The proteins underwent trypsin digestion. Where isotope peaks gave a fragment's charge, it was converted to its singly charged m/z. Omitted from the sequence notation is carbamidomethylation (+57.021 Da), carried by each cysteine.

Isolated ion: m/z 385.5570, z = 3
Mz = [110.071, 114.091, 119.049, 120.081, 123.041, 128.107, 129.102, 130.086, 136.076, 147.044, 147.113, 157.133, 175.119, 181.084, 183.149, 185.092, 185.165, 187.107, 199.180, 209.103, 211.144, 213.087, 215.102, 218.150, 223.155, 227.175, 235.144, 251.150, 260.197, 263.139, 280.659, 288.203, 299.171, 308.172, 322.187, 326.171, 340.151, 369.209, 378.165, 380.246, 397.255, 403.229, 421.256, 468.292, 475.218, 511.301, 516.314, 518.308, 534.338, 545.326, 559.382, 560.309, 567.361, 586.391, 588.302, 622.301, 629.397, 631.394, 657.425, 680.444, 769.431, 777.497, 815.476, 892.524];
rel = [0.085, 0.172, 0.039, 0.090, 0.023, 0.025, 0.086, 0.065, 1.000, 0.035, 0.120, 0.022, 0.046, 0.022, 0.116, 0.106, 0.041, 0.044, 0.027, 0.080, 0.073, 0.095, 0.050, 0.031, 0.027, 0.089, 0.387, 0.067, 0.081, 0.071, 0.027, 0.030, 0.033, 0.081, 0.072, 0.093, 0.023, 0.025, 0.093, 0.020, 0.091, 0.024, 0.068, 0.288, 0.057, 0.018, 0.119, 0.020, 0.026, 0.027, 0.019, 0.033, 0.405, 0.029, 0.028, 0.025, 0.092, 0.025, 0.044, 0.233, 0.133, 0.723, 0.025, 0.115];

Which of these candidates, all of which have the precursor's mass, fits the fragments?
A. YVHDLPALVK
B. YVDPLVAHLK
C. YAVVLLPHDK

Which one? B, YVDPLVAHLK.

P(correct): 99%
Peak labels:
y1: 147.11
y2: 260.20
y3: 397.26
y4: 468.29
y5: 567.36
y6: 680.44
y7: 777.50
y8: 892.52
b2: 263.14
b3: 378.17
b4: 475.22
b5: 588.30
y1-H2O: 129.10
y1-NH3: 130.09
a2: 235.14
a5: 560.31
PL-CO internal: 183.15
DP-CO internal: 185.09
VD-CO internal: 187.11
AH internal: 209.10
PL internal: 211.14
DP internal: 213.09
VD internal: 215.10
HL-CO internal: 223.16
HL internal: 251.15
VAH internal: 308.17
AHL internal: 322.19
DPL internal: 326.17
LVAH internal: 421.26
PLVAH internal: 518.31
PLVAHL internal: 631.39
Imm-H: 110.07
Imm-Y: 136.08